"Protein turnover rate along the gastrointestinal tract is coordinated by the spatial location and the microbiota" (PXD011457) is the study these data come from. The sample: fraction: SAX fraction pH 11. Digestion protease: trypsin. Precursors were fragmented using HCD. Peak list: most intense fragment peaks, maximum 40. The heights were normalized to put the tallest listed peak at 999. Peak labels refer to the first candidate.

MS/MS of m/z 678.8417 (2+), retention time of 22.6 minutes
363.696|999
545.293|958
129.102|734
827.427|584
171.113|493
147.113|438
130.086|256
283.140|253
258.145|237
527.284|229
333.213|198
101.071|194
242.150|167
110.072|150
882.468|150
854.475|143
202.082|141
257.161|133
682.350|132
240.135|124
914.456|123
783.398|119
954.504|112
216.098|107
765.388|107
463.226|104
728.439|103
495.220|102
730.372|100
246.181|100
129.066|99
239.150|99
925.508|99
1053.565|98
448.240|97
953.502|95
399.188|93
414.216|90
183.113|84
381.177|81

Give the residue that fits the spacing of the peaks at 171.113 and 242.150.
The residue matching the gap of 71.037 is alanine (A), residue mass 71.037.

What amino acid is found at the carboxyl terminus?
That is lysine (K).

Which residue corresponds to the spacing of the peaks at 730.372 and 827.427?
Difference 97.055, in line with proline (P) (residue mass 97.053).

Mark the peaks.
147.113 -> y1 +K, 246.181 -> y2 +V, 333.213 -> y3 +S, 448.240 -> y4 +N[Deamidated], 545.293 -> y5 +P, 730.372 -> y7 +GQ, 827.427 -> y8 +P, 414.216 -> y8(2+), 914.456 -> y9 +S, 171.113 -> b2 +LG, 242.150 -> b3 +A, 129.102 -> y1-H2O, 130.086 -> y1-NH3, 527.284 -> y5-H2O, 129.066 -> internal GA, 202.082 -> internal SN, 216.098 -> internal GAS, 283.140 -> internal PGQ, 399.188 -> internal PN[Deamidated]SV, 495.220 -> internal PGQPN[Deamidated], 101.071 -> imm(Q)

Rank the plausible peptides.
LGASNSPGQPN[Deamidated]SVK (99%)

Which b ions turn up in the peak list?
b2 and b3.

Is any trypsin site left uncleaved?
No, none.

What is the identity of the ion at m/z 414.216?
The annotation at m/z 414.216 is y8(2+), which stands for the last 8 residues (PGQPNSVK), charge 2+.

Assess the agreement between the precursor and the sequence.
The calculated m/z equals 678.8413; accordingly, the error equals +0.5 ppm.